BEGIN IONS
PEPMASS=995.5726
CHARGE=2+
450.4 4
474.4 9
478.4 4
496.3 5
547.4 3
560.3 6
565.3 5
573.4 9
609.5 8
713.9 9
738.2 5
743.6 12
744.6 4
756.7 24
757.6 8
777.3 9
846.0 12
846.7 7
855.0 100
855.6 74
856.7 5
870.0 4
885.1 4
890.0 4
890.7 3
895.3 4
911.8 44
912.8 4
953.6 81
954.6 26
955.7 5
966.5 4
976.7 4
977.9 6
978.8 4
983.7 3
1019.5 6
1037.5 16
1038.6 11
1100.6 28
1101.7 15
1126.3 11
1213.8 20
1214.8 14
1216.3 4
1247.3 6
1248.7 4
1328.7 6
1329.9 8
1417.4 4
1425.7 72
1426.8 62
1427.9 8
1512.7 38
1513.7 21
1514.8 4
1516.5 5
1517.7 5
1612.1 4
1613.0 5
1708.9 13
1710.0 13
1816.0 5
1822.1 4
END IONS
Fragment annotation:
- y16++, 855.0
- y9+, 953.6
- y13+, 1425.7
- y13+ isotope, 1426.8
- y17++, 911.8
- y14+, 1512.7
- y10+, 1100.6
- y9+ isotope, 954.6
- y14++, 756.7
- y14+ isotope, 1513.7
- y11+, 1213.8
- b10+, 1037.5
- y10+ isotope, 1101.7
- y11+ isotope, 1214.8
- y16+, 1708.9
- y16+ isotope, 1710.0
- y7+, 743.6
- y16-H2O++, 846.0
- b10+ isotope, 1038.6
- y5+, 573.4
- b8+, 777.3
- y13++, 713.9
- y4+, 474.4
- b10-H2O+, 1019.5
- y12+, 1328.7
- b6+, 565.3
- b18+, 1816.0
- y7+ isotope, 744.6
- b5+, 478.4
- a5+, 450.4
- y17+, 1822.1
- b6-H2O+, 547.4
ID: APLPVSPDLFPIGLVLGER (very strong)
Calculated mass: 1989.1299 Da | Error: +0.4 ppm | Explained intensity: 75% | Cleavages seen: 12 of 18 | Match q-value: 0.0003 | Precursor neutral mass: 1989.131 Da | Residues the ladder does not order: A1-P2, P4-V5, P11-I12, G13-L14, L16-E18

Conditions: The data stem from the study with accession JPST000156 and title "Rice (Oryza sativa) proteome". Species sampled: Oryza sativa. Shotgun proteogenomics of undifferentiated cultured rice cells to build a proteome database that maps peptides to the rice genome and finds novel gene features. Tryptic digests were analysed unfractionated or after strong cation exchange or isoelectric focusing fractionation. Conditions of this sample: material: undifferentiated cultured cells; extract: tryptic digest. Digestion of the proteins employed trypsin. Which instrument? LTQ Orbitrap. Fragment m/z values are accurate only to about 0.5.